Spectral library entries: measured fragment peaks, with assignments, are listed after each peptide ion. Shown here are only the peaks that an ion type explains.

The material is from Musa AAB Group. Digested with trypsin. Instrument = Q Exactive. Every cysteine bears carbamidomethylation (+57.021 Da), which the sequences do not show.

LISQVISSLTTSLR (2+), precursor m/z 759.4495
mass_to_charge:173.128 | rel:2.8 | assignment:internal IS-CO
mass_to_charge:175.119 | rel:11.6 | assignment:y1
mass_to_charge:198.087 | rel:3.0 | assignment:internal SQ-H2O
mass_to_charge:201.124 | rel:6.2 | assignment:internal IS
mass_to_charge:216.097 | rel:60.7 | assignment:internal SQ
mass_to_charge:227.175 | rel:42.5 | assignment:b2
mass_to_charge:288.203 | rel:3.9 | assignment:y2
mass_to_charge:296.196 | rel:3.4 | assignment:b3-H2O
mass_to_charge:311.170 | rel:6.2 | assignment:internal ISQ-H2O
mass_to_charge:315.168 | rel:41.5 | assignment:internal SQV
mass_to_charge:329.181 | rel:7.5 | assignment:internal ISQ
mass_to_charge:375.235 | rel:6.8 | assignment:y3
mass_to_charge:424.255 | rel:10.6 | assignment:b4-H2O
mass_to_charge:428.250 | rel:24.7 | assignment:internal ISQV
mass_to_charge:442.265 | rel:13.8 | assignment:b4
mass_to_charge:476.283 | rel:8.6 | assignment:y4
mass_to_charge:513.339 | rel:9.1 | assignment:a5
mass_to_charge:523.325 | rel:5.3 | assignment:b5-H2O
mass_to_charge:524.309 | rel:7.9 | assignment:b5-NH3
mass_to_charge:541.333 | rel:21.1 | assignment:b5
mass_to_charge:577.329 | rel:17.4 | assignment:y5
mass_to_charge:593.843 | rel:3.1 | assignment:y11-H2O 2+
mass_to_charge:654.415 | rel:3.7 | assignment:b6
mass_to_charge:690.414 | rel:12.3 | assignment:y6
mass_to_charge:777.444 | rel:27.1 | assignment:y7
mass_to_charge:864.477 | rel:89.0 | assignment:y8
mass_to_charge:959.555 | rel:4.4 | assignment:y9-H2O
mass_to_charge:977.560 | rel:100.0 | assignment:y9
mass_to_charge:1076.628 | rel:40.0 | assignment:y10
mass_to_charge:1204.689 | rel:7.4 | assignment:y11
mass_to_charge:1291.719 | rel:40.1 | assignment:y12
Match confidence: very strong, 99%

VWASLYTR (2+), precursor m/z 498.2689
mass_to_charge:72.081 | rel:95.0 | assignment:V immonium
mass_to_charge:74.061 | rel:5.9 | assignment:T immonium
mass_to_charge:86.097 | rel:75.0 | assignment:L/I immonium
mass_to_charge:136.076 | rel:20.6 | assignment:Y immonium
mass_to_charge:159.092 | rel:33.9 | assignment:W immonium
mass_to_charge:173.128 | rel:6.3 | assignment:internal SL-CO
mass_to_charge:201.123 | rel:2.1 | assignment:internal SL
mass_to_charge:258.158 | rel:50.6 | assignment:a2
mass_to_charge:276.165 | rel:2.3 | assignment:y2
mass_to_charge:286.155 | rel:34.5 | assignment:b2
mass_to_charge:439.228 | rel:6.7 | assignment:y3
mass_to_charge:440.223 | rel:8.8 | assignment:y7-NH3 2+
mass_to_charge:552.312 | rel:6.2 | assignment:y4
mass_to_charge:621.328 | rel:5.9 | assignment:y5-H2O
mass_to_charge:639.345 | rel:29.4 | assignment:y5
mass_to_charge:693.357 | rel:2.2 | assignment:y6-NH3
mass_to_charge:710.382 | rel:100.0 | assignment:y6
mass_to_charge:896.461 | rel:12.2 | assignment:y7
Match confidence: very strong, 99%

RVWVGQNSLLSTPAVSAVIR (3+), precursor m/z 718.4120
mass_to_charge:169.096 | rel:7.2 | assignment:internal PA
mass_to_charge:175.119 | rel:6.3 | assignment:y1
mass_to_charge:186.086 | rel:3.3 | assignment:internal GQ
mass_to_charge:268.165 | rel:3.4 | assignment:internal PAV
mass_to_charge:406.753 | rel:18.5 | assignment:y8 2+
mass_to_charge:420.728 | rel:3.5 | assignment:b7 2+
mass_to_charge:426.236 | rel:2.8 | assignment:internal PAVSA
mass_to_charge:442.259 | rel:5.8 | assignment:b3
mass_to_charge:448.271 | rel:4.1 | assignment:y9-H2O 2+
mass_to_charge:455.237 | rel:17.4 | assignment:b8-H2O 2+
mass_to_charge:464.243 | rel:22.0 | assignment:b8 2+
mass_to_charge:511.779 | rel:5.8 | assignment:b9-H2O 2+
mass_to_charge:520.786 | rel:2.7 | assignment:b9 2+
mass_to_charge:541.322 | rel:13.2 | assignment:b4
mass_to_charge:545.340 | rel:12.8 | assignment:y5
mass_to_charge:598.347 | rel:3.6 | assignment:b5
mass_to_charge:644.409 | rel:10.1 | assignment:y6
mass_to_charge:715.451 | rel:10.7 | assignment:y7
mass_to_charge:726.407 | rel:8.9 | assignment:b6
mass_to_charge:812.498 | rel:100.0 | assignment:y8
mass_to_charge:840.451 | rel:6.0 | assignment:b7
mass_to_charge:899.486 | rel:3.8 | assignment:a8
mass_to_charge:909.476 | rel:10.4 | assignment:b8-H2O
mass_to_charge:913.547 | rel:13.2 | assignment:y9
mass_to_charge:927.478 | rel:22.0 | assignment:b8
mass_to_charge:1000.578 | rel:30.1 | assignment:y10
mass_to_charge:1012.567 | rel:8.3 | assignment:a9
mass_to_charge:1023.530 | rel:3.3 | assignment:b9-NH3
mass_to_charge:1040.561 | rel:27.8 | assignment:b9
mass_to_charge:1113.659 | rel:14.4 | assignment:y11
mass_to_charge:1153.646 | rel:7.2 | assignment:b10
mass_to_charge:1222.661 | rel:4.5 | assignment:b11-H2O
mass_to_charge:1313.730 | rel:3.3 | assignment:a12
mass_to_charge:1341.734 | rel:7.4 | assignment:b12
Match confidence: very strong, 99%